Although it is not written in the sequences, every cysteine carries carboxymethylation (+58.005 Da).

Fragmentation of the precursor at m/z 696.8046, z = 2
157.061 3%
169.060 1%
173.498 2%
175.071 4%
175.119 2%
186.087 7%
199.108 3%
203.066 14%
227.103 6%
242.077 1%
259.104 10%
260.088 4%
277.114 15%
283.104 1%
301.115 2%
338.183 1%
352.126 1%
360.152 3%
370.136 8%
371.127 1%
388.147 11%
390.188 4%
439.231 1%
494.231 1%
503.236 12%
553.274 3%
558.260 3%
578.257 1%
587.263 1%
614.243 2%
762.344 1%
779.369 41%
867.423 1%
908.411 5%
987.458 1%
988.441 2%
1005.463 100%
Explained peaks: 1005.463 y8, 779.369 y6, 203.066 b2, 503.236 y8 2+, 388.147 b4, 370.136 b4-H2O, 186.087 int GQ, 227.103 int PE, 908.411 y7, 260.088 b3, 390.188 y6 2+, 175.071 a2, 558.260 y9-H2O 2+, 360.152 a4, 553.274 y4, 199.108 int PE-CO, 988.441 y8-NH3, 614.243 b6, 301.115 int N(deam)GQ, 175.119 y1, 439.231 y3, 587.263 y10-NH3 2+, 338.183 y2, 762.344 y6-NH3, 242.077 b3-H2O, 987.458 y8-H2O, 494.231 y8-H2O 2+
Proposed peptide: SN(deam)GQPEPENTYR, probability 0.98
Modifications: deamidation on N2
Formula: C57H85N17O24
Calculated mass: 1391.5953 Da
Precursor error: -0.5 ppm
Intensity explained: 87%
Backbone bonds with an ion: 9 of 11
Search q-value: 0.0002
Stretches of unproven order: S1-N2, P7-E8

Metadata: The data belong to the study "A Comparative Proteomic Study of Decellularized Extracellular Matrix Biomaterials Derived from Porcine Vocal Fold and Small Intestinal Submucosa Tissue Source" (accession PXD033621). The sample was obtained from Sus scrofa. The sample: material: vocal fold; treatment: native (not decellularized). Proteins were cut into peptides with trypsin. Data were collected on Orbitrap Fusion.